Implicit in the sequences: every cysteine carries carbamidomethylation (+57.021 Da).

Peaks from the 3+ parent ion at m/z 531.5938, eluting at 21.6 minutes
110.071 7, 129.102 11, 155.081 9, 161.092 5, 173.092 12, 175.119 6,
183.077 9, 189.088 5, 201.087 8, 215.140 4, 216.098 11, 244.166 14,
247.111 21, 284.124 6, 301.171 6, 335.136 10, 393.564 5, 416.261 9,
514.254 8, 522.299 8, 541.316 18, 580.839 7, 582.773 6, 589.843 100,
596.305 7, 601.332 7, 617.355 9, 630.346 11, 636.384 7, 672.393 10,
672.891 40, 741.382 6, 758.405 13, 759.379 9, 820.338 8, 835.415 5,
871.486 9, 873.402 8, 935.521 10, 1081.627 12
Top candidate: DSLLHSSDHPLSER (about even)
Neutral mass: 1591.760 Da
What each peak is: 110.071: Imm-H | 175.119: y1 | 301.171: y5^2 | 582.773: y10^2 | 601.332: y5 | 835.415: y7-H2O
Probable second peptide in the scan: EATNPPIIQEEKPK [z=3] - 201.087: b2 | 244.166: y2 | 630.346: y5 | 758.405: y6 | 871.486: y7 | 1081.627: y9

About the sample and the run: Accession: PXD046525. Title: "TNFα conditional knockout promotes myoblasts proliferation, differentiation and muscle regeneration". Organism of origin: Mus musculus. Recorded for this sample: material: primary myoblasts; genotype: floxed control (Tnf flox); time: 2 days differentiation; extract: nuclear protein fraction. The protease used was trypsin. The fragmentation method was HCD, and the measurements were made on Orbitrap Exploris 480.